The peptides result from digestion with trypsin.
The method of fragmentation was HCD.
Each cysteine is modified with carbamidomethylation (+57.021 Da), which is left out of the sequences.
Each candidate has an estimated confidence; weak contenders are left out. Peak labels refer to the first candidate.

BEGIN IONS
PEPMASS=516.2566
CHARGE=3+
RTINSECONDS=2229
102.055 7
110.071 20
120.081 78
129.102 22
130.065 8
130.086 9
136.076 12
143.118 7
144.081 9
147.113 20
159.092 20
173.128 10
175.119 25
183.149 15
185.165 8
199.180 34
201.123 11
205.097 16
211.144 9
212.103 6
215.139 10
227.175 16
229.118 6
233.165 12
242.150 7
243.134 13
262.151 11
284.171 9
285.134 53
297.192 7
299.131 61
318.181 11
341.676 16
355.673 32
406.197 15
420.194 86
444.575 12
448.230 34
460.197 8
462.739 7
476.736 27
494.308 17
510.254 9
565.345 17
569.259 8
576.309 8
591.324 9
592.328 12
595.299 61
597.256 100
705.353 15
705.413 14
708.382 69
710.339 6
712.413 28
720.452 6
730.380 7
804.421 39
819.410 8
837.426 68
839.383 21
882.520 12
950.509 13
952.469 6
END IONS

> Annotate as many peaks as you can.
b4 at 597.256; b6^2+ at 420.194; imm. F at 120.081; y5 at 708.382; y6 at 837.426; y4 at 595.299; b4^2+ at 299.131; y3 at 448.230; b5^2+ at 355.673; b7^2+ at 476.736; y1 at 175.119; b6 at 839.383; imm. H at 110.071; imm. W at 159.092; internal LE at 243.134; y7 at 950.509; y2 at 262.151; internal LE-28 at 215.139; precursor-18^3+ at 510.254; y6-18 at 819.410; b3 at 460.197; a4 at 569.259; imm. E at 102.055; b5 at 710.339; b7 at 952.469

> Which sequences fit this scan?
[Carbamyl]-MREHLELFWSR
Confidence in the match: very high, 99%

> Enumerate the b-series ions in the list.
b3, b4, b5, b6 and b7.